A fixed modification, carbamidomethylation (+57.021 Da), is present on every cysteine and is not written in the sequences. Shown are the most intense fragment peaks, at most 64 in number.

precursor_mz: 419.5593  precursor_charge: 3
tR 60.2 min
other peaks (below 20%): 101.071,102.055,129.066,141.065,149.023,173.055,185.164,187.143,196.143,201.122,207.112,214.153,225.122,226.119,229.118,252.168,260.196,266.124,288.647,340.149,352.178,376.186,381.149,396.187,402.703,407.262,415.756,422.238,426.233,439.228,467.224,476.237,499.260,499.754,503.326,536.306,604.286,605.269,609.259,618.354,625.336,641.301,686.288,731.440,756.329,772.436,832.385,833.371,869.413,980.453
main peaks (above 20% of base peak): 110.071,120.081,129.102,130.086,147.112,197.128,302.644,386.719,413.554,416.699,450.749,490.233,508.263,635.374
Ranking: {"QLDGAHVEFLK": "99%"}
PTMs: none
Precursor error: -0.0 ppm
Matched intensity: 73%
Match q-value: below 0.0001
Organism: Marchantia polymorpha
Observed mass: 1255.656 Da
Matched peaks: 147.112: y1 | 508.263: y9^2 | 129.102: y1-18 | 130.086: y1-17 | 416.699: b8-18^2 | 110.071: immonium H | 413.554: prec-18^3 | 386.719: y6^2 | 450.749: y8^2 | 302.644: b6-18^2 | 120.081: immonium F | 635.374: y5 | 490.233: b9-18^2 | 618.354: y5-17 | 536.306: y4 | 225.122: b2-17 | 467.224: b5-18 | 260.196: y2 | 101.071: a1 | 129.066: int(GA) | 422.238: y7^2 | 381.149: int(DGAH) | 352.178: b7-18^2 | 499.260: y9-18^2 | 407.262: y3 | 229.118: int(LD) | 772.436: y6 | 214.153: a2 | 376.186: int(VEF) | 605.269: b6-17 | 604.286: b6-18 | 201.122: int(LD-28) | 833.371: b8-17 | 499.754: y9-17^2 | 102.055: immonium E | 266.124: int(GAH) | 396.187: b4-18 | 173.055: int(DG) | 832.385: b8-18 | 340.149: b3-17

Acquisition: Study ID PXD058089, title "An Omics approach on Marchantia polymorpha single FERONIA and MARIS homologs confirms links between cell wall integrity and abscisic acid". Sample from Marchantia polymorpha. Recorded for this sample: run type: fraction series; material: thallus with rhizoids; pooled conditions: Tak-1, Tak-2, Mpfer-1, Mpmri-1; extract: strong cation exchange fractionation; fraction: SCX fraction 8. Cleavage enzyme: trypsin. Spectra were recorded on Q Exactive Plus using HCD fragmentation.